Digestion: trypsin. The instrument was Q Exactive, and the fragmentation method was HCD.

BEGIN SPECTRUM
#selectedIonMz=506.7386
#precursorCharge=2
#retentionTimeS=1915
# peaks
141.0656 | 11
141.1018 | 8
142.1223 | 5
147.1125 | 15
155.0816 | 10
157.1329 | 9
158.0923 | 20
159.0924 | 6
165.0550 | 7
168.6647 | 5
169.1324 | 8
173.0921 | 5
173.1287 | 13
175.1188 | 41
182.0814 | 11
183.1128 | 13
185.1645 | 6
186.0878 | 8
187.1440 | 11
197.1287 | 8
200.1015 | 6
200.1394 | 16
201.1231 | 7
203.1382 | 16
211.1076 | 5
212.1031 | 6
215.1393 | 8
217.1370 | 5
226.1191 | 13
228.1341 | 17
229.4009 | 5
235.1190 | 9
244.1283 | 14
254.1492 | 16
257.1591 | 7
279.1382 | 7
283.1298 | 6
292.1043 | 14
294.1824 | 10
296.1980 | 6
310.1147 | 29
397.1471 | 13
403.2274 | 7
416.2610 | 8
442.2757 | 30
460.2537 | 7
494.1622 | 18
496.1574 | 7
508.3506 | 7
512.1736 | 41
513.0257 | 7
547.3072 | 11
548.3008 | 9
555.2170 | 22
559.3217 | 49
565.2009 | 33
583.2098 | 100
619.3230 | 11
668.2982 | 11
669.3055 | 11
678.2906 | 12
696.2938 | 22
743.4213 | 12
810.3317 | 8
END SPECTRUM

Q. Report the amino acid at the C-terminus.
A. Leucine or isoleucine (L/I).

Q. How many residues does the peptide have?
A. The peptide has 10 residues.

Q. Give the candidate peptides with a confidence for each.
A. DGHSDAINAL 99%

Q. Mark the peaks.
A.
203.1382	y2
310.1147	b3
397.1471	b4
512.1736	b5
583.2098	b6
292.1043	b6^2+
696.2938	b7
810.3317	b8
494.1622	b5-18
565.2009	b6-18
678.2906	b7-18
555.2170	a6
668.2982	a7

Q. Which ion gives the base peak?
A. The ion b6 gives the peak at m/z 583.2098; it corresponds to the first 6 residues (DGHSDA), charge 1+.

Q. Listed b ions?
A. b3, b4, b5, b6, b7 and b8.

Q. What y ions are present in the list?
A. y2.